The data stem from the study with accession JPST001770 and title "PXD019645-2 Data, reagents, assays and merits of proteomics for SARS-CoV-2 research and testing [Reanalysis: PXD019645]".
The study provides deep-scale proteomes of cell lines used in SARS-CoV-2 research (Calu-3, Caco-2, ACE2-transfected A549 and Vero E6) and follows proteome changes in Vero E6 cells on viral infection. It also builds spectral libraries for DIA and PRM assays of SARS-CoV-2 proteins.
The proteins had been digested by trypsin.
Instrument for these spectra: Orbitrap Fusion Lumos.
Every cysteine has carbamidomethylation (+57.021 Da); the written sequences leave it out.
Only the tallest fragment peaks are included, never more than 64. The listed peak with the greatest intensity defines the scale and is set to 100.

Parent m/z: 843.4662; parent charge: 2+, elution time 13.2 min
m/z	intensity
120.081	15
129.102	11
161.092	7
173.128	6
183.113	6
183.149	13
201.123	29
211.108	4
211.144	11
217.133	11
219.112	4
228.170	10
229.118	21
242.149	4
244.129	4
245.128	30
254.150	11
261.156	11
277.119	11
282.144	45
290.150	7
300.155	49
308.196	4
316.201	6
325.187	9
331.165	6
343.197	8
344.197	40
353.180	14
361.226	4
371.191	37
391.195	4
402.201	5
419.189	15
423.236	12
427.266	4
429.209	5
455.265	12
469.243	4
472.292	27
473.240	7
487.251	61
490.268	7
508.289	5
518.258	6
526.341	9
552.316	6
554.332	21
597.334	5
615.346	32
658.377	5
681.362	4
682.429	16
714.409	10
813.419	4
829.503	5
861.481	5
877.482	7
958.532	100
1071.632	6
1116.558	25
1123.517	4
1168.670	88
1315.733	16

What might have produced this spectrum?
EVAAFPLPFVKPENK
Chance of being right: 99%

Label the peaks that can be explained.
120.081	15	imm(F)
129.102	11	y1-H2O
161.092	7	?
173.128	6	?
183.113	6	?
183.149	13	internal PL-CO
201.123	29	a2
211.108	4	b2-H2O
211.144	11	internal PL
217.133	11	internal FP-CO
219.112	4	internal AF
228.170	10	internal VK
229.118	21	b2
242.149	4	internal VAA
244.129	4	y2-NH3
245.128	30	internal FP
254.150	11	?
261.156	11	y2
277.119	11	?
282.144	45	b3-H2O
290.150	7	internal AAF
300.155	49	b3
308.196	4	internal PLP
316.201	6	?
325.187	9	?
331.165	6	?
343.197	8	a4
344.197	40	internal PFV
353.180	14	b4-H2O
361.226	4	?
371.191	37	b4
391.195	4	?
402.201	5	?
419.189	15	?
423.236	12	?
427.266	4	?
429.209	5	?
455.265	12	internal FPLP
469.243	4	y4-H2O
472.292	27	internal PFVK
473.240	7	?
487.251	61	y4
490.268	7	a5
508.289	5	?
518.258	6	b5
526.341	9	?
552.316	6	?
554.332	21	internal PLPFV
597.334	5	y5-H2O
615.346	32	y5
658.377	5	y11^2+
681.362	4	?
682.429	16	internal PLPFVK
714.409	10	y6
813.419	4	?
829.503	5	?
861.481	5	y7
877.482	7	?
958.532	100	y8
1071.632	6	y9
1116.558	25	?
1123.517	4	?
1168.670	88	y10
1315.733	16	y11

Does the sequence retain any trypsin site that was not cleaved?
No.

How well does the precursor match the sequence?
Calculated m/z 843.4667 implies an error of -0.6 ppm.

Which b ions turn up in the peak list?
b2, b3, b4 and b5.

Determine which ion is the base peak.
m/z 958.532: y8, the last 8 residues (PFVKPENK), charge 1+.